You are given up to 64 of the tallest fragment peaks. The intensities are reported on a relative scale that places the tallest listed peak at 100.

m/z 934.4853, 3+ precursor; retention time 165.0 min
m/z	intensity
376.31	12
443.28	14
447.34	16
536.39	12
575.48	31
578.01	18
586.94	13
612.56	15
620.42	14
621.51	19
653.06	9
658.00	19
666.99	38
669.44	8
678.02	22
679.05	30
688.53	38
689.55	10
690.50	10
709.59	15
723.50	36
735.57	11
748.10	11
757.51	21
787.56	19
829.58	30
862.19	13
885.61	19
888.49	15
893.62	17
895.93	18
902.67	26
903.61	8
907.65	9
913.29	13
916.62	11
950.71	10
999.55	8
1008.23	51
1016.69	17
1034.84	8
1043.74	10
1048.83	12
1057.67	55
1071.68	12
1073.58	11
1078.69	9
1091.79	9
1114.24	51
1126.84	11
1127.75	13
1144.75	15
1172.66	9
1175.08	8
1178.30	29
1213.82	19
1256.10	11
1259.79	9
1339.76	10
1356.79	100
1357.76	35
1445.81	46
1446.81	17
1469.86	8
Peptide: (tmt)-NYLHQWTC(cam)LPDQNDVIQAK(tmt)
Confidence in the match: 99%
Mods: a TMT 6/10/11-plex tag on the N-terminus, carbamidomethylation on C8 and a TMT 6/10/11-plex tag on K19 | Precursor mass error: -1.1 ppm | Backbone bonds with an ion: 16 of 18 | Protein: Nebulin (Neb, A0A571BF58) | Species: Mus musculus | Order not shown by the fragments: N1-L3
Peaks accounted for: 376.31 y1 | 443.28 b5^2 | 447.34 y2 | 536.39 b6^2 | 575.48 y3 | 586.94 b7^2 | 620.42 b3 | 666.99 b8^2 | 669.44 y10-H2O^2 | 679.05 y10^2 | 688.53 y4 | 689.55 y4+i | 723.50 b9^2 | 735.57 y11^2 | 757.51 b4 | 787.56 y5 | 829.58 b11^2 | 885.61 b5 or y6-NH3 | 893.62 b12^2 | 902.67 y6 | 903.61 y6+i | 950.71 b13^2 | 1008.23 b14^2 | 1016.69 y7 | 1057.67 b15^2 | 1071.68 b6 | 1091.79 y16^2 | 1114.24 b16^2 | 1127.75 y8-NH3 | 1144.75 y8 | 1172.66 b7 | 1178.30 b17^2 | 1213.82 b18^2 | 1259.79 y9 | 1339.76 y10-NH3 | 1356.79 y10 | 1357.76 y10+i | 1445.81 b9 | 1446.81 b9+i | 1469.86 y11

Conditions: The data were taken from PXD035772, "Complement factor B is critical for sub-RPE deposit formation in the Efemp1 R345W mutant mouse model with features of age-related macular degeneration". Origin (species): Mus musculus. enzyme=trypsin. These are CID spectra acquired on Orbitrap Fusion Lumos. Low-resolution MS/MS; allow 0.5 m/z on fragment masses.